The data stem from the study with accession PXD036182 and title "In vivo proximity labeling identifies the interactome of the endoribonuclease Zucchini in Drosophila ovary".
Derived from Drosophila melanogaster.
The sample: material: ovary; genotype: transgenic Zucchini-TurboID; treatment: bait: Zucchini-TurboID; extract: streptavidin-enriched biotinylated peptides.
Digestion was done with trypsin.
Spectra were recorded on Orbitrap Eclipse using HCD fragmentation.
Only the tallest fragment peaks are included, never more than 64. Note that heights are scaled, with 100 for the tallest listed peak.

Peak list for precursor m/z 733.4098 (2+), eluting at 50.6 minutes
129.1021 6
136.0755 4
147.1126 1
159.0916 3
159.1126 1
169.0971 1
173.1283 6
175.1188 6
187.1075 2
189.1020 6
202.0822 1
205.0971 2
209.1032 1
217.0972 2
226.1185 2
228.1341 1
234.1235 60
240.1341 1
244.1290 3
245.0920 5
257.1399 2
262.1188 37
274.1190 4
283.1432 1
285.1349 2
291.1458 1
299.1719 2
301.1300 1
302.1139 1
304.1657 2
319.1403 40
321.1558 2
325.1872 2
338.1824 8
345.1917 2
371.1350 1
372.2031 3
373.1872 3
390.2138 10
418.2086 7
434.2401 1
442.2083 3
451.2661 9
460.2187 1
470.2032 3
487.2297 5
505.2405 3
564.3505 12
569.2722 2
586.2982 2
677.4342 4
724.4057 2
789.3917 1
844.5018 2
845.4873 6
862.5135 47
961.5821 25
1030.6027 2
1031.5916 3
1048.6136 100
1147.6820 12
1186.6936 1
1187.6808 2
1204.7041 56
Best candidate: [+57.0215]-GFGVSVQGIIIYR [about even]
Measured neutral mass: 1464.805 Da
Peak annotations: 136.0755 imm Y | 159.1126 int(VS-CO) | 169.0971 int(VS-H2O) | 175.1188 y1 | 187.1075 int(VS) | 205.0971 int(FG) | 226.1185 int(GVS-H2O) | 228.1341 int(VQ) | 234.1235 a2 | 244.1290 int(GVS) | 262.1188 b2 | 291.1458 a3 | 299.1719 int(QGI) | 301.1300 b3-H2O | 304.1657 int(FGV) | 319.1403 b3 | 321.1558 y2-NH3 | 338.1824 y2 | 390.2138 a4 | 418.2086 b4 | 434.2401 y3-NH3 | 451.2661 y3 | 487.2297 b5-H2O | 505.2405 b5 | 564.3505 y4 | 586.2982 b6-H2O | 677.4342 y5 | 724.4057 precursor-H2O^2+ | 789.3917 b8 | 845.4873 y7-NH3 | 862.5135 y7 | 961.5821 y8 | 1030.6027 y9-H2O | 1031.5916 y9-NH3 | 1048.6136 y9 | 1147.6820 y10 | 1186.6936 y11-H2O | 1187.6808 y11-NH3 | 1204.7041 y11